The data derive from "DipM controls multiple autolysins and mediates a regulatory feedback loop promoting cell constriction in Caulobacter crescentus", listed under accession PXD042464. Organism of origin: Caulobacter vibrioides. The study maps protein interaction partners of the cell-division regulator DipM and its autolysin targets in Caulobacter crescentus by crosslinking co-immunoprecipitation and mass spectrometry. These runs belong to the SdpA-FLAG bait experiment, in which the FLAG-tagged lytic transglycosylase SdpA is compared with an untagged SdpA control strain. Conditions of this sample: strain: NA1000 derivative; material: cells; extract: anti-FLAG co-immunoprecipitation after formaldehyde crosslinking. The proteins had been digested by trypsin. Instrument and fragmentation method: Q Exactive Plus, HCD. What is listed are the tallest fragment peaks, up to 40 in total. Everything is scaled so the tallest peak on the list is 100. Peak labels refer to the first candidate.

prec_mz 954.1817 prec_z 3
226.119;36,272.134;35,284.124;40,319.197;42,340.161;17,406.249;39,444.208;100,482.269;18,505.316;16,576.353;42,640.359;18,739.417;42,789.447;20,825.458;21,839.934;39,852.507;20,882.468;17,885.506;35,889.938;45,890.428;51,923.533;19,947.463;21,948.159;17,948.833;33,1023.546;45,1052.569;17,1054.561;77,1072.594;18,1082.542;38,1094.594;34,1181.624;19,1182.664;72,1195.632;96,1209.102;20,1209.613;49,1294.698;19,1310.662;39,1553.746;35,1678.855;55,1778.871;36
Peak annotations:
y(12)+ 1195.632
b(10)+ 1054.561
b(11)+ 1182.664
y(17)+ 1678.855
y(10)+ 1023.546
y(3)+ 319.197
PGE internal 284.124
y(17)++ 839.934
b(2)+ 272.134
y(11)+ 1094.594
b(7)+ 825.458
y(8)+ 789.447
y(24)-NH3++ 1181.624
y(13)+ 1294.698
b(12)++ 640.359
b(4)+ 482.269
b(8)+ 882.468
precursor-H2O+++ 948.159
Shortlist:
1) DRPLPVFGTAKPGETVTASFAGQTLTAK: 0.90
Mods: none
Intensity explained: 47%
Bond coverage: 13 of 27
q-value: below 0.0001
Protein: Sialic acid-specific 9-O-acetylesterase (CCNA_03151, A0A0H3CCH7)
Position in protein: 36-63
Species: Caulobacter vibrioides